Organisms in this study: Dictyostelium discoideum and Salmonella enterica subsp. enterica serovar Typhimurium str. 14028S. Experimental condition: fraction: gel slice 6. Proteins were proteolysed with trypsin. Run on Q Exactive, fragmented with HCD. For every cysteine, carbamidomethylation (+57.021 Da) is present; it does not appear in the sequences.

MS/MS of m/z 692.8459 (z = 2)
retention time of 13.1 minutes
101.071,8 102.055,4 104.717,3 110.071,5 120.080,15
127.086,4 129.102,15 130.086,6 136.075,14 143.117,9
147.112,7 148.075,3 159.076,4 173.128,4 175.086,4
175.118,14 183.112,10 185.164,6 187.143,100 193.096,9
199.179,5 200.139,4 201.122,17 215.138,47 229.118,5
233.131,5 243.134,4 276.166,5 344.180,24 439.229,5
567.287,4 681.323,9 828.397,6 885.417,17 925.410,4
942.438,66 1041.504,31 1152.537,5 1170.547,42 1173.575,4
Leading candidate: TIEVGGFNQYTR
Match probability: 99%
Also possible: none in contention
PTMs: none
Elemental formula: C61H93N17O20
Precursor error: -0.7 ppm
Bond coverage: 10 of 11
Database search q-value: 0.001
Marked peaks:
y1: 175.118
y2: 276.166
y3: 439.229
y4: 567.287
y5: 681.323
y6: 828.397
y7: 885.417
y8: 942.438
y9: 1041.504
y10: 1170.547
b2: 215.138
b3: 344.180
y8-NH3: 925.410
y10-H2O: 1152.537
a2: 187.143
internal EV-CO: 201.122
internal EV: 229.118
internal IE: 243.134
Q immonium: 101.071
E immonium: 102.055
F immonium: 120.080
Y immonium: 136.075